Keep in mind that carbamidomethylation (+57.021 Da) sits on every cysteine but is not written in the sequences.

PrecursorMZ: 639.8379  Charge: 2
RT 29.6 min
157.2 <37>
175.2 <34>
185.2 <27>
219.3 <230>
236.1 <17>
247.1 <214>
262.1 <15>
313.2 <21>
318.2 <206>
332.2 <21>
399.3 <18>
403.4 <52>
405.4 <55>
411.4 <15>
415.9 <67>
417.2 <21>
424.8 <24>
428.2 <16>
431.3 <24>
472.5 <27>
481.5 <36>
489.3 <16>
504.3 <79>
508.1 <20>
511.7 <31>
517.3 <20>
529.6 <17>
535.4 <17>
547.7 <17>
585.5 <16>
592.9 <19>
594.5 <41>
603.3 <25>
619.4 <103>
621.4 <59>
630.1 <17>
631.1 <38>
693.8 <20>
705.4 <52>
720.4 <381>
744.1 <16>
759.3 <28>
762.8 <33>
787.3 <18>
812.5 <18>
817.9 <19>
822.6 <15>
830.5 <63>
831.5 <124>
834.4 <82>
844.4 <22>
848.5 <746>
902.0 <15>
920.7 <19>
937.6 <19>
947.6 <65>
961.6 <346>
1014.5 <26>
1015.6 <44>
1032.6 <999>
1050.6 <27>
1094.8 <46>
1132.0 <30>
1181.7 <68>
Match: FVAIQTDVTER - 99%
Precursor mass error: -0.2 ppm
Intensity explained: 77%
Bond coverage: 8 of 10
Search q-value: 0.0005
Matched peaks:
m/z 157.2: y1-H2O
m/z 175.2: y1
m/z 219.3: a2
m/z 247.1: b2
m/z 318.2: b3
m/z 403.4: a4
m/z 405.4: y3
m/z 424.8: y7++
m/z 431.3: b4
m/z 481.5: y8++
m/z 504.3: y4
m/z 619.4: y5
m/z 720.4: y6
m/z 830.5: y7-H2O
m/z 831.5: y7-NH3
m/z 848.5: y7
m/z 947.6: a9
m/z 961.6: y8
m/z 1014.5: y9-H2O
m/z 1015.6: y9-NH3
m/z 1032.6: y9

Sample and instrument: Conditions of this sample: run type: fraction series; organism: Candidatus Nanohaloarchaeum antarcticus with Halorubrum lacusprofundi (enrichment co-culture); material: cells (whole cell protein extract); extract: SDS-PAGE gel slice, in-gel trypsin digest; fraction: gel slice 175-315 kDa. Digested with trypsin. Data acquired on Orbitrap Fusion Lumos. Fragments were measured at unit resolution, so match them within 0.5 m/z.